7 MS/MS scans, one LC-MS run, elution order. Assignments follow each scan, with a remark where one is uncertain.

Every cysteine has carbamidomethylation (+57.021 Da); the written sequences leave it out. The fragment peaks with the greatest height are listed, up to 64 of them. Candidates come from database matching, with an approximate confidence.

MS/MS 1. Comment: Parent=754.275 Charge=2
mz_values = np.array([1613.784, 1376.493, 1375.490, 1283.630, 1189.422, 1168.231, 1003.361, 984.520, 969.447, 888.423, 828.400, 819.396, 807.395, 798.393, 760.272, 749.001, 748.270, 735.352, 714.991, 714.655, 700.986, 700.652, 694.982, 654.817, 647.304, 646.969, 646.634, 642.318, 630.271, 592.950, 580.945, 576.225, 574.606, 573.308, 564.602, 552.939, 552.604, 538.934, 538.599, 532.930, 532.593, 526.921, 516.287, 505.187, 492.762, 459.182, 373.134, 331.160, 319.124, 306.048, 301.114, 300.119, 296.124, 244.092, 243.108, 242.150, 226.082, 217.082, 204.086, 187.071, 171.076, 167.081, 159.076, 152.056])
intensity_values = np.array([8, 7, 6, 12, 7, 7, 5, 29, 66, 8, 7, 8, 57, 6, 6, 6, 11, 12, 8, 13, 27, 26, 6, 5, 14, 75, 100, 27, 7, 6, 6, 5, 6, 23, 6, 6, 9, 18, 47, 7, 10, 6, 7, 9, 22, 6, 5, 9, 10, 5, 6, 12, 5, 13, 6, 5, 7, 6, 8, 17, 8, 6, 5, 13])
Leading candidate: SENQGDEGDAGEGEN
P(correct): 90%
Other candidates: none in contention
Ion assignments: 319.124 (y3 +GEN), 505.187 (y5 +GE), 576.225 (y6 +A), 748.270 (y8 +GD), 217.082 (b2 +SE), 459.182 (b4 +NQ), 760.272 (b7 +GDE), 1003.361 (b10 +GDA), 1189.422 (b12 +GE), 1375.490 (b14 +GE), 244.092 (y2-H2O), 301.114 (y3-H2O), 1376.493 (b14 isotope)

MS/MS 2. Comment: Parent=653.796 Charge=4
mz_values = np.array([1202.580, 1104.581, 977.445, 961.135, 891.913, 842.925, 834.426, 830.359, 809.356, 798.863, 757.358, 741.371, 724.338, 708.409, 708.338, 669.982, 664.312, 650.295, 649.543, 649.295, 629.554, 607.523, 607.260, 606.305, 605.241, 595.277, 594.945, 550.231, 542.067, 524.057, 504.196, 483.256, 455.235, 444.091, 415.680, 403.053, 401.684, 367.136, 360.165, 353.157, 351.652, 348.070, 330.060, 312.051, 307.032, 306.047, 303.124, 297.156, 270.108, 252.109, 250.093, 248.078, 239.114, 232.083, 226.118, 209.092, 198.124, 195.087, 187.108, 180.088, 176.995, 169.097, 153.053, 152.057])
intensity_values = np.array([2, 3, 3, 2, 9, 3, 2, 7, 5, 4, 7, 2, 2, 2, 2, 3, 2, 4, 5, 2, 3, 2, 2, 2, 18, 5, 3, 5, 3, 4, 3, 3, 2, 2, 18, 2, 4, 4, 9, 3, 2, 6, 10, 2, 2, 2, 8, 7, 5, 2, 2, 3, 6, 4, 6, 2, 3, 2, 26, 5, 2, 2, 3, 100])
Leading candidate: THNHDPQPGDPNSRPSS(ph)PKPAQPA
P(correct): 65%
Other candidates: THNHDPQPGDPNSRPS(ph)SPKPAQPA (15%); THNHDPQPGDPNS(ph)RPSSPKPAQPA (10%)
Positional isomers that this scan does not fully resolve.
Ion assignments for the leading candidate: 187.108 (y2 +PA), 483.256 (y5 +PAQ), 708.409 (y7 +PK), 757.358 (y14++), 891.913 (y17++ +PGD), 594.945 (y17+++), 669.982 (y19+++ +PQ), 239.114 (b2 +TH), 353.157 (b3 +N), 605.241 (b5 +HD), 303.124 (b5++), 351.652 (b6++ +P), 830.359 (b7 +Q), 415.680 (b7++), 550.231 (b10++ +PGD), 809.356 (b22+++), 169.097 (y2-H2O), 297.156 (y3-H2O), 842.925 (y17-H3PO4++), 649.295 (precursor-H2O++++), 649.543 (precursor-NH3++++), 270.108 (int PGD), 367.136 (int NHD), 455.235 (int PNSR), 504.196 (int HNHD), 595.277 (y17+++ isotope)

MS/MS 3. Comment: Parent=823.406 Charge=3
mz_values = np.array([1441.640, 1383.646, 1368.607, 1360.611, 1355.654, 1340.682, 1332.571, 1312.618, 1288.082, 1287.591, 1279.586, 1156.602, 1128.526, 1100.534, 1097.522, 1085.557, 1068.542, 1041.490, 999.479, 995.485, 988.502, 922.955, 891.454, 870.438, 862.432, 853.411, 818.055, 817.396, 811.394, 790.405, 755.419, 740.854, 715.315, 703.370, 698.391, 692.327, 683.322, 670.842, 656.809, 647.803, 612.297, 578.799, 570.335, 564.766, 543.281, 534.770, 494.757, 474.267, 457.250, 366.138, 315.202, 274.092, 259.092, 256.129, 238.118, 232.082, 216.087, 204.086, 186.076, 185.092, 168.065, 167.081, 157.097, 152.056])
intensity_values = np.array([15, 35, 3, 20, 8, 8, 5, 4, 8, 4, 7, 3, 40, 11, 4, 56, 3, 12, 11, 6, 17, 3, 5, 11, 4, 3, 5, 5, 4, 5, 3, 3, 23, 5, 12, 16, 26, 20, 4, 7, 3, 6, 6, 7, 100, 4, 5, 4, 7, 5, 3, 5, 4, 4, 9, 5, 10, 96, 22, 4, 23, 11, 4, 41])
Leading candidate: RATQLQGDEEPSAPPTSTQAQQK
P(correct): 99%
Other candidates: none in contention
Ion assignments: 474.267 (y4), 703.370 (y6 +TQ), 790.405 (y7 +S), 891.454 (y8 +T), 988.502 (y9 +P), 494.757 (y9++), 1085.557 (y10 +P), 543.281 (y10++), 1156.602 (y11 +A), 578.799 (y11++), 1340.682 (y13 +PS), 670.842 (y13++), 457.250 (b4), 570.335 (b5 +L), 698.391 (b6 +Q), 755.419 (b7 +G), 870.438 (b8 +D), 999.479 (b9 +E), 1128.526 (b10 +E), 564.766 (b10++), 1312.618 (b12 +PS), 656.809 (b12++), 1383.646 (b13 +A), 692.327 (b13++), 740.854 (b14++ +P), 1097.522 (b21++), 1068.542 (y10-NH3), 534.770 (y10-NH3++), 853.411 (b8-NH3), 647.803 (b12-H2O++), 683.322 (b13-H2O++), 1100.534 (a10), 1355.654 (a13), 817.396 (precursor-H2O+++), 157.097 (int PS-CO), 167.081 (int PS-H2O), 185.092 (int PS), 238.118 (int PSA-H2O), 256.129 (int PSA), 259.092 (int EE), 612.297 (int PPTSTQ)

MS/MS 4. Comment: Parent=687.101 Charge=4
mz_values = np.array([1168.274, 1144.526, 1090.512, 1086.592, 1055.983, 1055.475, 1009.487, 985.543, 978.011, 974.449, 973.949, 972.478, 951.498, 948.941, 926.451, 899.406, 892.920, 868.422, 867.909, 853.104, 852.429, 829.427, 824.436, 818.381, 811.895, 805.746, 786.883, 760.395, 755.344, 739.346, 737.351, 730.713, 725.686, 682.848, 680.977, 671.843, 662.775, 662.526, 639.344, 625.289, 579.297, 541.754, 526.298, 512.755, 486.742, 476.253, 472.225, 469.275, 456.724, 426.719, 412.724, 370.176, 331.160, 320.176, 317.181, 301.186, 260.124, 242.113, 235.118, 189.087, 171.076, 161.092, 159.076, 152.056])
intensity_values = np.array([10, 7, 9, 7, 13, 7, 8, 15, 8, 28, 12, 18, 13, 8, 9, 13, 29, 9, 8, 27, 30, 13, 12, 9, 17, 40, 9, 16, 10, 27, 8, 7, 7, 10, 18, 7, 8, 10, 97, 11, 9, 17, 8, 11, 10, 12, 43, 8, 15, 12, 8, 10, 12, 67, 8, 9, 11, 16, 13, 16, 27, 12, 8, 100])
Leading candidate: TSAAPEPHPSTSTAQPVTPKPTSQATR
P(correct): 90%
Other candidates: none in contention
Ion assignments: 760.395 (y7), 985.543 (y9 +PK), 1086.592 (y10 +T), 978.011 (y19++), 805.746 (y23+++), 829.427 (y24+++ +A), 853.104 (y25+++ +A), 189.087 (b2 +TS), 260.124 (b3 +A), 331.160 (b4 +A), 171.076 (b2-H2O), 242.113 (b3-H2O), 161.092 (a2), 682.848 (precursor-NH3++++), 639.344 (int PKPTSQ)

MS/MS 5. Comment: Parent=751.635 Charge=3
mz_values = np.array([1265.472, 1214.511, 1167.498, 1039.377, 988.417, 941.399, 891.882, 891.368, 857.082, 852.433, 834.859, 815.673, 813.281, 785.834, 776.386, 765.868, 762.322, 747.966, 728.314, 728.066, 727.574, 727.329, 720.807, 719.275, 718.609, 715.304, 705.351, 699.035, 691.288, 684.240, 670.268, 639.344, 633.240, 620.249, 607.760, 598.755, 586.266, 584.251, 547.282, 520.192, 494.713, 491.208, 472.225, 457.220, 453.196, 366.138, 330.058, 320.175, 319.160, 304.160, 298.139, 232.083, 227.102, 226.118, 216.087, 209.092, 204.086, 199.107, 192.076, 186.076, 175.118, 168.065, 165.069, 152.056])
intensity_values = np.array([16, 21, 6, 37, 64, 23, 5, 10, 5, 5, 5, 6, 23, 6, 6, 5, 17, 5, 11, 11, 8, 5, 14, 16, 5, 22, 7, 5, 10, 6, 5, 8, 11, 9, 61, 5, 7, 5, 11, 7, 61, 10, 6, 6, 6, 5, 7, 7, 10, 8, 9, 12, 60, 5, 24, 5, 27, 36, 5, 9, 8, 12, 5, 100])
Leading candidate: KS(ph)CVEEPEPEPEAAEGDGDK
P(correct): 98%
Other candidates: none in contention
Ion assignments: 319.160 (y3 +GDK), 491.208 (y5 +GD), 620.249 (y6 +E), 691.288 (y7 +A), 762.322 (y8 +A), 891.368 (y9 +E), 988.417 (y10 +P), 494.713 (y10++), 1214.511 (y12 +PE), 607.760 (y12++), 720.807 (y14++ +PE), 684.240 (b5), 813.281 (b6 +E), 1039.377 (b8 +PE), 520.192 (b8++), 1265.472 (b10 +PE), 633.240 (b10++), 598.755 (y12-H2O++), 457.220 (b4-H3PO4), 586.266 (b5-H3PO4), 715.304 (b6-H3PO4), 941.399 (b8-H3PO4), 1167.498 (b10-H3PO4), 584.251 (b10-H3PO4++), 199.107 (int EP-CO), 209.092 (int EP-H2O), 227.102 (int EP), 298.139 (int PEA), 453.196 (int EPEP)

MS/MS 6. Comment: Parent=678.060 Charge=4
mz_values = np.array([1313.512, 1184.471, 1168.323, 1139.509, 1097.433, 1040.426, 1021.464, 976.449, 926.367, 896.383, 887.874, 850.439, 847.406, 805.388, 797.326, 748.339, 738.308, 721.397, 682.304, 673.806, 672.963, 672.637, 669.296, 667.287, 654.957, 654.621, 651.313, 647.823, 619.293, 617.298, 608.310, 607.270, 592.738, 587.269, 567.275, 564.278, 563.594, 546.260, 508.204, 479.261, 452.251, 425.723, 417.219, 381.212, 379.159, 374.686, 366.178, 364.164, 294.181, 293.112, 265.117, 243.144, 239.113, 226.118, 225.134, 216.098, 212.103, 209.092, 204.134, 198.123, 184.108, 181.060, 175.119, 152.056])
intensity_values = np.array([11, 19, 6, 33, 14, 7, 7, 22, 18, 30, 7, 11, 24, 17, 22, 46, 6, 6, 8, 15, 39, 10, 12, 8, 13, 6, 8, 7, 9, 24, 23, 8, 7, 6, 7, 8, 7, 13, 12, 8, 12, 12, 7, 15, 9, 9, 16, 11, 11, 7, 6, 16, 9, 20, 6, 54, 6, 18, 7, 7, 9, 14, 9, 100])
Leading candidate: GSHS(ph)PQRPQLHSPAQSEGPSSLCGK
P(correct): 40%
Other candidates: GSHSPQRPQLHS(ph)PAQSEGPSSLCGK (30%); GS(ph)HSPQRPQLHSPAQSEGPSSLCGK (5%)
Positional isomers that this scan does not fully resolve.
Ion assignments for the leading candidate: 204.134 (y2 +GK), 364.164 (y3 +C), 564.278 (y5 +SL), 651.313 (y6 +S), 374.686 (y7++ +P), 805.388 (y8 +G), 1021.464 (y10 +SE), 563.594 (b15+++), 654.621 (b18+++ +SEG), 366.178 (y7-NH3++), 647.823 (b12-H3PO4++), 673.806 (precursor-NH3++++), 654.957 (b18+++ isotope)

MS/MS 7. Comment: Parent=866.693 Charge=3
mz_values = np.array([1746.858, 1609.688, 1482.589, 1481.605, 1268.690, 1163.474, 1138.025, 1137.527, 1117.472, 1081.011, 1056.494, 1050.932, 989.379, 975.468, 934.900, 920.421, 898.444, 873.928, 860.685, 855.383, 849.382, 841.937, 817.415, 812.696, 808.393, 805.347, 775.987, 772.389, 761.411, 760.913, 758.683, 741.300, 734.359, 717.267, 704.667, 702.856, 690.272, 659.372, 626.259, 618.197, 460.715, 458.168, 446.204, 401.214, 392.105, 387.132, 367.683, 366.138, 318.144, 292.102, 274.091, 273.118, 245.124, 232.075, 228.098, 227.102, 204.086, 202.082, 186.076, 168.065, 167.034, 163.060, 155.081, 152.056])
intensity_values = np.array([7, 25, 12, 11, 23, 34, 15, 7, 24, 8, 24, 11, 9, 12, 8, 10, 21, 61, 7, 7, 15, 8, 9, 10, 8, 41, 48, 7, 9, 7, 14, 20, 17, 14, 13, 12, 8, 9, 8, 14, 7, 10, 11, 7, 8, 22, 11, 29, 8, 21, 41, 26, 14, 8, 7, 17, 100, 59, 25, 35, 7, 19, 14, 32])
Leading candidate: no confident match

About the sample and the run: Tissue samples come in paired C and N pieces from nine donors (G2–G10), possibly cancer and adjacent normal tissue. Plasma and RB samples were processed in triplicate with additional pretreatment variants (SMSC, RPR). Protein cleavage by trypsin. Which fragmentation method? HCD.